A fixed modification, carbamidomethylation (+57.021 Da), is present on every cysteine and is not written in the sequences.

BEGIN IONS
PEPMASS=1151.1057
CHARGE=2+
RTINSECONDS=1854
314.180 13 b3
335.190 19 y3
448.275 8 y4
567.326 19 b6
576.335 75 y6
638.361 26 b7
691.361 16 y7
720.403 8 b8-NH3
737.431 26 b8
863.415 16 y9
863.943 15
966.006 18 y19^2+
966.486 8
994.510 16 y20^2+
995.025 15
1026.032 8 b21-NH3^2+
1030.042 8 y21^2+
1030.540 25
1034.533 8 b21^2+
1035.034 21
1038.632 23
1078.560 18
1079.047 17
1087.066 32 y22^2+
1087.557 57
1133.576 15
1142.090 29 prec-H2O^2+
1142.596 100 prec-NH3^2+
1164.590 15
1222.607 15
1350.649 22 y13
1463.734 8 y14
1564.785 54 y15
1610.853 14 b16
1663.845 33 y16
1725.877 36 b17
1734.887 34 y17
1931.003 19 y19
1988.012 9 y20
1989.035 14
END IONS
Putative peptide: KNAGPVAVTIETTRGDDGALTSK, near certain, 99%
Formula: C96H165N29O36; Cleavages seen: 15 of 22; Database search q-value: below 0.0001; From protein: Uncharacterized protein (PHATRDRAFT_50236, B7GDE6); Residues: 30-52; Taxon: Phaeodactylum tricornutum; Neutral mass: 2300.197 Da; Order taken from the database: P5-V6, E11-R14, G15-D16, G18-A19, S22-K23

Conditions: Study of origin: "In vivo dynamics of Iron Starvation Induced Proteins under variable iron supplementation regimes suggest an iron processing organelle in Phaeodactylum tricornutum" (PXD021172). The sample material stems from Phaeodactylum tricornutum. Experimental condition: material: cells. Enzyme: trypsin. Measurements were performed with Q Exactive Plus as the instrument.